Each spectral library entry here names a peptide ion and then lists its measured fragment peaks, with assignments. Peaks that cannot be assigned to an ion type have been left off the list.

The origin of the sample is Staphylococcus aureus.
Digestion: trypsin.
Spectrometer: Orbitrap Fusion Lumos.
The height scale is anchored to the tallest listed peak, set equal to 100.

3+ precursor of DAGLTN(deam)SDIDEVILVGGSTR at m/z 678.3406
159.077 = 3% "a2"
175.119 = 5% "y1"
185.165 = 6% "internal VI-CO"
187.071 = 9% "b2"
199.180 = 5% "internal IL-CO"
213.159 = 3% "internal VI"
215.139 = 4% "internal LT"
227.176 = 3% "internal IL"
244.093 = 21% "b3"
245.077 = 5% "internal DE"
276.165 = 2% "y2"
329.181 = 5% "a4"
357.177 = 7% "b4"
419.139 = 3% "internal TN(deam)SD"
420.220 = 22% "y4"
431.179 = 3% "internal N(deam)SDI"
440.213 = 2% "b5-H2O"
458.224 = 6% "b5"
460.215 = 2% "y5-NH3"
477.241 = 100% "y5"
576.309 = 84% "y6"
660.280 = 2% "b7"
689.393 = 72% "y7"
758.282 = 4% "b8-NH3"
802.477 = 41% "y8"
860.398 = 3% "a9"
870.384 = 6% "b9-H2O"
888.391 = 4% "b9"
901.542 = 8% "y9"
985.414 = 3% "b10-H2O"
1003.420 = 8% "b10"
1030.593 = 4% "y10"
1114.443 = 13% "b11-H2O"
1132.457 = 29% "b11"
1145.608 = 10% "y11"
1213.522 = 15% "b12-H2O"
1231.525 = 30% "b12"
Assignment confidence: 0.95

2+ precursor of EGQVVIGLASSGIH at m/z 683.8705
156.077 = 33% "y1"
169.061 = 7% "b2-H2O"
186.087 = 14% "internal GQ"
200.139 = 3% "internal QV-CO"
228.134 = 4% "internal QV"
269.161 = 6% "y2"
285.156 = 7% "internal GQV"
297.119 = 63% "b3-H2O"
315.130 = 65% "b3"
326.182 = 14% "y3"
384.223 = 3% "internal GQVV"
386.203 = 13% "a4"
396.188 = 26% "b4-H2O"
413.214 = 16% "y4"
414.199 = 39% "b4"
495.255 = 9% "b5-H2O"
500.246 = 23% "y5"
513.266 = 17% "b5"
571.283 = 32% "y6"
665.363 = 3% "b7-H2O"
723.380 = 8% "y8-H2O"
741.387 = 97% "y8"
836.461 = 8% "y9-H2O"
854.471 = 100% "y9"
935.532 = 6% "y10-H2O"
953.538 = 73% "y10"
1052.607 = 23% "y11"
Assignment confidence: 0.99

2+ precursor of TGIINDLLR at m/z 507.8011
158.091 = 2% "y1-NH3"
159.076 = 4% "b2"
175.118 = 8% "y1"
272.160 = 9% "b3"
288.203 = 4% "y2"
341.221 = 3% "internal IIN"
343.160 = 4% "internal IND"
401.287 = 10% "y3"
499.290 = 4% "b5"
516.317 = 13% "y4"
630.356 = 56% "y5"
743.440 = 100% "y6"
856.525 = 8% "y7"
913.543 = 19% "y8"
Assignment confidence: 0.99